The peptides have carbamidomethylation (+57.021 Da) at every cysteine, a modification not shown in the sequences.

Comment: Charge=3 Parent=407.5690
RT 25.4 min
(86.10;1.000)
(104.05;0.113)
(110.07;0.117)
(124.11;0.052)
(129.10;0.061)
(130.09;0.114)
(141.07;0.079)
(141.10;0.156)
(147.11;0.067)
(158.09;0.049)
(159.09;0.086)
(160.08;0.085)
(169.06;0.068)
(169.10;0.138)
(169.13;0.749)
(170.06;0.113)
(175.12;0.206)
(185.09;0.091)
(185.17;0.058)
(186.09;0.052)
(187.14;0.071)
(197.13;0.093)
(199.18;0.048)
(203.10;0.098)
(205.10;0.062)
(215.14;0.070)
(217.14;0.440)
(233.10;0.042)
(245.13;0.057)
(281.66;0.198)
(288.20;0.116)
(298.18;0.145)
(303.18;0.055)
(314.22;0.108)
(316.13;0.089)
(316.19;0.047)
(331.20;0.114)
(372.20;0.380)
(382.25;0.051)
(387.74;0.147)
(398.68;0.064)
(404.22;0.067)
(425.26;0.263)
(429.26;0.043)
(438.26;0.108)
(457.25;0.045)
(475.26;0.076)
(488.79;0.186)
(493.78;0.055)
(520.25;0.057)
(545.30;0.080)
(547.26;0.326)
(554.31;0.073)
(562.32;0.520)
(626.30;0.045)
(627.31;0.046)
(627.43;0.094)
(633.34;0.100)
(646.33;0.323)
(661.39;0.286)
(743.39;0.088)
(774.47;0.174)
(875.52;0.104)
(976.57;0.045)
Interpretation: IMTTLVHHLR - 99%
Mods: none
Share of listed intensity explained: 55%
From protein: 3-ketoacyl-CoA thiolase (Thiolase I, acetyl-CoA transferase), in complex with FadB (fadA, Q0REJ4)
Position in protein: 334-343
Organism: Frankia alni
Measured neutral mass: 1219.685 Da
Peak annotations:
  86.10 immonium L/I
  104.05 immonium M
  110.07 immonium H
  158.09 y1-NH3
  175.12 y1
  185.09 internal TT-H2O
  187.14 internal TL-CO
  197.13 internal TL-H2O
  203.10 internal TT
  205.10 internal MT-CO
  215.14 internal TL
  217.14 a2
  233.10 internal MT
  245.13 b2
  281.66 y4^2
  288.20 y2
  298.18 internal TTL-H2O
  316.19 internal TTL
  331.20 y5^2
  387.74 y6^2
  425.26 y3
  429.26 y7-H2O^2
  438.26 y7^2
  488.79 y8^2
  554.31 y9^2
  562.32 y4
  661.39 y5
  774.47 y6
  875.52 y7
  976.57 y8

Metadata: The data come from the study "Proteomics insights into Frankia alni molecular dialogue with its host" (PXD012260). The origin of the sample is Frankia alni ACN14a. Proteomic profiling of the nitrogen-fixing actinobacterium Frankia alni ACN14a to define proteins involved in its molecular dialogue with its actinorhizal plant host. Conditions of this sample: strain: ACN14a. Proteolytic enzyme: trypsin. For these measurements the instrument was Q Exactive.